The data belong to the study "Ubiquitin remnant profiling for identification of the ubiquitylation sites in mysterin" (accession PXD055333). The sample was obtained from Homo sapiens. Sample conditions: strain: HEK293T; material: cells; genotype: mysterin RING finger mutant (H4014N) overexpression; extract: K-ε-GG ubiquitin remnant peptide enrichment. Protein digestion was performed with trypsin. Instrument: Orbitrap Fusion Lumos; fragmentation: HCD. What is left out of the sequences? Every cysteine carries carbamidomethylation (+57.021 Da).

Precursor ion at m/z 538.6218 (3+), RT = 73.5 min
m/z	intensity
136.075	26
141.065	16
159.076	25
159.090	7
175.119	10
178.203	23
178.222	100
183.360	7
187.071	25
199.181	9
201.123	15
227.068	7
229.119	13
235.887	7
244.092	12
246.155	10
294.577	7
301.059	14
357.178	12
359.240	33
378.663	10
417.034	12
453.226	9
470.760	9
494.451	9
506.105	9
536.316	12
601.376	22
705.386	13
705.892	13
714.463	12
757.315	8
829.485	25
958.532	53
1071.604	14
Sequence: GEQDLIEDLK(+114.04)LAR
Probability correct: 0.99
Monoisotopic mass: 1612.8420 Da; Mass error: +0.9 ppm; Share of listed intensity explained: 54%; Bond coverage: 9 of 12; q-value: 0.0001; Organism: Homo sapiens; Order not shown by the fragments: G1-E2, Q3-L5
Peak assignments:
175.119 y(1)
246.155 y(2)
359.240 y(3)
601.376 y(4)
714.463 y(5)
829.485 y(6)
958.532 y(7)
1071.604 y(8)
536.316 y(8)^2
187.071 b(2)
470.760 y(7)-H2O^2
705.386 y(11)-H2O^2
705.892 y(11)-NH3^2
159.076 a(2)
201.123 int. DL-CO
229.119 int. DL
244.092 int. QD
357.178 int. QDL